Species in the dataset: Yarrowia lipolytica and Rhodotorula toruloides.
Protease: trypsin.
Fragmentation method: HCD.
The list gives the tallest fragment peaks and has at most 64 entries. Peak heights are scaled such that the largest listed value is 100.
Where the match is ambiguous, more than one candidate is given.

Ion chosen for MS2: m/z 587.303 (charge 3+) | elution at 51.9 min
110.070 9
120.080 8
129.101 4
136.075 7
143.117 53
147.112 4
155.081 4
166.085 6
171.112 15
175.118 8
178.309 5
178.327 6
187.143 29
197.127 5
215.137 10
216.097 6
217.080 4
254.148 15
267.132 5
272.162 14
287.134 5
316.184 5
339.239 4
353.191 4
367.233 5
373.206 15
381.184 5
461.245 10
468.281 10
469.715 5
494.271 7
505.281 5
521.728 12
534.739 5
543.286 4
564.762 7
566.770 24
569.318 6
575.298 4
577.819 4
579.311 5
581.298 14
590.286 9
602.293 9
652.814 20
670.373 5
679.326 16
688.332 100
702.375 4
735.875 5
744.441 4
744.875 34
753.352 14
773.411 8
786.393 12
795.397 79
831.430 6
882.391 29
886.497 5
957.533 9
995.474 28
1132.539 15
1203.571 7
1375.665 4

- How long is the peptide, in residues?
  Number of residues: 16.

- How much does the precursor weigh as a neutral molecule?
  The m/z less the proton mass (1.00728), all multiplied by 3, is 1758.887 Da.

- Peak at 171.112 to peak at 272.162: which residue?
  That is a gap of 101.050, so it matches threonine (T) (residue mass 101.048).

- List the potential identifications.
  GITIATAHLEYETANR
Reliability: confident, 99%

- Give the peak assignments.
  110.07: Imm-H, 136.08: Imm-Y, 143.12: a2, 171.11: b2, 175.12: y1, 187.14: internal-IT-CO, 197.13: internal-IT-H2O, 215.14: internal-IT, 254.15: b3-H2O, 272.16: b3, 287.13: y5-NH3²⁺, 367.23: b4-H2O, 381.18: internal-ATAH, 461.25: y4, 566.77: y9²⁺, 581.30: precursor-H2O³⁺, 590.29: y5, 602.29: y10²⁺, 652.81: y11²⁺, 679.33: y12-H2O²⁺, 688.33: y12²⁺, 735.88: y13-H2O²⁺, 744.88: y13²⁺, 753.35: y6, 786.39: y14-H2O²⁺, 795.40: y14²⁺, 882.39: y7, 995.47: y8, 1132.54: y9, 1203.57: y10, 1375.67: y12

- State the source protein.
  Elongation factor Tu (FGENESH: predicted gene_8.421, A0A0K3CJK3, Rhodotorula toruloides), residues 123 to 138; number of other genes with the same peptide: 3.

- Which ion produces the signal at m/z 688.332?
  For m/z 688.332, the assignment is y12²⁺: the last 12 residues (ATAHLEYETANR), charge 2+.

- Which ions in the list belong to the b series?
  b2 and b3.